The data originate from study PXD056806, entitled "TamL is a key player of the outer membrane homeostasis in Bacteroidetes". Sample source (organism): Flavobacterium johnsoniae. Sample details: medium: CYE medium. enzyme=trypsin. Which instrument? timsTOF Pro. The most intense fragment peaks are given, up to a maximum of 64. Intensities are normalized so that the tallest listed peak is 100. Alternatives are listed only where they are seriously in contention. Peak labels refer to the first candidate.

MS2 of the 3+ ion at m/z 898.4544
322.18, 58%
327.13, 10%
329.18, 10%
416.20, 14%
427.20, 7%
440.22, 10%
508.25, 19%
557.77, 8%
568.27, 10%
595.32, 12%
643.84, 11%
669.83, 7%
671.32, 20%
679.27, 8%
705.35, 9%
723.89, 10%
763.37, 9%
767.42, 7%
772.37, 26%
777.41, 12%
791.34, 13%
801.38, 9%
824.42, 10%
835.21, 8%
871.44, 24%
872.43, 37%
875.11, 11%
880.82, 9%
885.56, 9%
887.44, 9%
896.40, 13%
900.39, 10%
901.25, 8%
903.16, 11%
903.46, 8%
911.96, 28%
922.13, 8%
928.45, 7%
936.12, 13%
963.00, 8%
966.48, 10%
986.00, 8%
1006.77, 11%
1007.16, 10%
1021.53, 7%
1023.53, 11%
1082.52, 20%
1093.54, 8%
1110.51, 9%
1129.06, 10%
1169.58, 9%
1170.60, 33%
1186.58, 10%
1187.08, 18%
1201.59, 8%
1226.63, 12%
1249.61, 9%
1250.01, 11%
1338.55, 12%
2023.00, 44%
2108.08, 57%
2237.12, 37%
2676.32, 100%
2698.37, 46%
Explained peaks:
322.18 → y2
508.25 → y4
671.32 → y5
669.83 → y11++
705.35 → y12++
2108.08 → y18
772.37 → b7
871.44 → b8
928.45 → b9
911.96 → b17++
2023.00 → b19
1093.54 → b20++
1129.06 → b21++
1186.58 → b22++
440.22 → b5-H2O
568.27 → b6-H2O
1023.53 → b10-H2O
903.46 → b17-NH3++
329.18 → internal QSL
1187.08 → b22++ isotope
Putative peptide: AN(deam)GLTQWVGIKDAPQNQSLYADFR, probability 65% or ANGLTQ(deam)WVGIKDAPQNQSLYADFR, probability 20%
Observed mass: 2692.341 Da